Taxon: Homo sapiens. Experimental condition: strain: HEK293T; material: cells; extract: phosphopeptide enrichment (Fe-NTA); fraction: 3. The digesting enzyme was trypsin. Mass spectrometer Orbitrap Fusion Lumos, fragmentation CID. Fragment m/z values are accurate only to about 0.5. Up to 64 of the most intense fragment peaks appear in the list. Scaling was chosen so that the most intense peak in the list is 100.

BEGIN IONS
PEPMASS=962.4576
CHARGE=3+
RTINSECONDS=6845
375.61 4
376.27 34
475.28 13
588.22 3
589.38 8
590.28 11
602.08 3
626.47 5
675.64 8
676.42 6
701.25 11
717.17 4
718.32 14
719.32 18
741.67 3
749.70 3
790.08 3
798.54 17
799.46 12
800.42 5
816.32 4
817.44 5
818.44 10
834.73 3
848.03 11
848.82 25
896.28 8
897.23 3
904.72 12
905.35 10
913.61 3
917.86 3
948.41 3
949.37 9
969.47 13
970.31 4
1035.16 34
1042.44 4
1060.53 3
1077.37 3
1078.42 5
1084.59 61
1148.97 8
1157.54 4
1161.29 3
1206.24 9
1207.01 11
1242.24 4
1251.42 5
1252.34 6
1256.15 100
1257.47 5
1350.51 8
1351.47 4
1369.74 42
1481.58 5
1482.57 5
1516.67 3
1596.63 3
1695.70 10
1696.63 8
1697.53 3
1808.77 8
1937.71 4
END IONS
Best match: (tmt)-QQDS(ph)QPEEVMDVLEMVENVK(tmt)
Est. probability: 99%
Elemental formula: C113[13C]8H200N27[15N]2O45PS2 | Calculated mass: 2884.3641 Da | Error: -4.6 ppm | Matched intensity: 50% | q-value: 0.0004 | From protein: Pinin (PNN, Q9H307) | Measured neutral mass: 2884.351 Da
Interpreted peaks:
- 376.27: y1
- 475.28: y2
- 589.38: y3
- 718.32: y4
- 817.44: y5
- 948.41: y6
- 818.44: y12++
- 896.28: b5
- 1251.42: b8
- 1350.51: b9
- 1481.58: b10
- 1596.63: b11
- 1695.70: b12
- 848.82: b12++
- 1808.77: b13
- 904.72: b13++
- 1937.71: b14
- 969.47: b14++
- 1035.16: b15++
- 1084.59: b16++
- 1148.97: b17++
- 1206.24: b18++
- 1060.53: y7-NH3
- 749.70: b11-H3PO4++
- 1207.01: b19-H3PO4++
- 897.23: b5 isotope
- 1351.47: b9 isotope
- 1482.57: b10 isotope
- 1696.63: b12 isotope